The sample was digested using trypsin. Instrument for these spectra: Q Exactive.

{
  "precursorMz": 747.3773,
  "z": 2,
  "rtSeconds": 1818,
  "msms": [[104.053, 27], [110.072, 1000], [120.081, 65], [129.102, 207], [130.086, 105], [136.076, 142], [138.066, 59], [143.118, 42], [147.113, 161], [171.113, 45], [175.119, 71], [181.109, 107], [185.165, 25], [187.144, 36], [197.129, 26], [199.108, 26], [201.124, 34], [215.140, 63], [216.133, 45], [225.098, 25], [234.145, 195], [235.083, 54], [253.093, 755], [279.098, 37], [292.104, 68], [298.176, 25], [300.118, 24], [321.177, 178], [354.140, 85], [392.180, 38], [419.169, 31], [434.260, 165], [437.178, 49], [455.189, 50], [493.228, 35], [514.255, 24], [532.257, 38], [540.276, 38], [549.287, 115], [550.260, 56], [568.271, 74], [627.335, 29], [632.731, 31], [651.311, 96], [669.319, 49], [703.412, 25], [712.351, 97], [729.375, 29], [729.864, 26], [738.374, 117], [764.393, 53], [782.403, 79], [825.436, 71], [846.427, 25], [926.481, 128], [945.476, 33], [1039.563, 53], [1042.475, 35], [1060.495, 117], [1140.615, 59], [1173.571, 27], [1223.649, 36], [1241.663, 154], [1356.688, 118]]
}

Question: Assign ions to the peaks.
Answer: 147.11 -> y1 | 234.15 -> y2 | 321.18 -> y3 | 434.26 -> y4 | 549.29 -> y5 | 712.35 -> y6 | 825.44 -> y7 | 926.48 -> y8 | 1039.56 -> y9 | 1140.62 -> y10 | 1241.66 -> y11 | 1356.69 -> y12 | 253.09 -> b2 | 354.14 -> b3 | 455.19 -> b4 | 568.27 -> b5 | 669.32 -> b6 | 782.40 -> b7 | 1060.50 -> b9 | 1173.57 -> b10 | 129.10 -> y1-H2O | 130.09 -> y1-NH3 | 216.13 -> y2-H2O | 532.26 -> y5-NH3 | 1223.65 -> y11-H2O | 235.08 -> b2-H2O | 437.18 -> b4-H2O | 550.26 -> b5-H2O | 651.31 -> b6-H2O | 764.39 -> b7-H2O | 1042.48 -> b9-H2O | 225.10 -> a2 | 540.28 -> a5 | 738.37 -> precursor-H2O 2+ | 187.14 -> internal TL-CO | 197.13 -> internal TL-H2O | 201.12 -> internal LS | 215.14 -> internal TL | 279.10 -> internal YD | 392.18 -> internal LYD | 493.23 -> internal TLYD | 110.07 -> immonium H | 136.08 -> immonium Y

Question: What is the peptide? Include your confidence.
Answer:
* HDTTLTLYDLSSK (confidence 99%)

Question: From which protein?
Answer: DNA-binding transcriptional regulator NagC (nagC, A0A2T9QAB2), residues 96 to 108 (not unique: other genes encoding it, 3).

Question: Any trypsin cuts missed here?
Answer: There are none.

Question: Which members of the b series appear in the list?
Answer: b2, b3, b4, b5, b6, b7, b9 and b10.